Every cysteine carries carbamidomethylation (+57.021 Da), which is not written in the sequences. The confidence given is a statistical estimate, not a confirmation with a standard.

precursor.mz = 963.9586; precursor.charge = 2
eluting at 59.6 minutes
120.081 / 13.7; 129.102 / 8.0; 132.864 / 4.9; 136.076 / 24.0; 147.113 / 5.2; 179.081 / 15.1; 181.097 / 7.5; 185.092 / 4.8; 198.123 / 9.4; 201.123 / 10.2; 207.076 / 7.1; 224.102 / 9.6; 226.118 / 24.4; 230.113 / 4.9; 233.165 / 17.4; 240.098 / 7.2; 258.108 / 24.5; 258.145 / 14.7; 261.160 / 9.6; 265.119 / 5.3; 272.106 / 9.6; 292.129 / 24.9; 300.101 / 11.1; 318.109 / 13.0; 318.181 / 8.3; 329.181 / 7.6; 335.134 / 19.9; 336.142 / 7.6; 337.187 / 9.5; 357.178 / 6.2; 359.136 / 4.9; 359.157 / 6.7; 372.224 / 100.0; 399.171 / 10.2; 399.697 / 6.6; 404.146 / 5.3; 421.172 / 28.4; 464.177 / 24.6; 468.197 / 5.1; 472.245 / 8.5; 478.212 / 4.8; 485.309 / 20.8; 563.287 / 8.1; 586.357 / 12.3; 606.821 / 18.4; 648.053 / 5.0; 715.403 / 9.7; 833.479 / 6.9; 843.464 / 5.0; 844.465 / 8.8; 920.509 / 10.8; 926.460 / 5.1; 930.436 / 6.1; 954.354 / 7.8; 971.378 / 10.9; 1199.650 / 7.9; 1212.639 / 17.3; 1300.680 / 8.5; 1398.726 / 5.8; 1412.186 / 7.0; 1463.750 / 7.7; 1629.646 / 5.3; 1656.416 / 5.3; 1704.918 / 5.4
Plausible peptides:
  [Carbamyl]-YQEYTNELQETLPQK: 99%
Modified residues: carbamylation on the N-terminus; Theoretical neutral mass: 1925.9007 Da; Mass error: +1.0 ppm; Source protein: Serine/threonine-protein kinase TBK1 (TBK1, Q9UHD2); Residues: 647-661; Neutral mass: 1925.903 Da; Order not fixed by the main ion series: N6-E7, P13-Q14
Ions assigned:
y1 147.113
y3 372.224
y4 485.309
y5 586.357
y6 715.403
y7 843.464
y10 1199.650
y11 1300.680
y12 1463.750
b1 207.076
b2 335.134
b3 464.177
b7 971.378
y1-H2O 129.102
y2-NH3 258.145
b2-NH3 318.109
b7-NH3 954.354
a1 179.081
PQ-CO internal 198.123
PQ internal 226.118
QE-CO internal 230.113
QE-H2O internal 240.098
QE internal 258.108
YT internal 265.119
NEL internal 357.178
QET internal 359.157
QEY internal 421.172
Imm-Y 136.076

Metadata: Organism of origin: Homo sapiens. Sample details: clinical group: histologically normal; time: adult; material: monocytes; extract: basic reversed-phase peptide fractionation; method: basic reversed-phase fractionation, LTQ Orbitrap Elite; fraction: 20. Proteins were subjected to digestion with trypsin. Tandem mass spectra were obtained by HCD.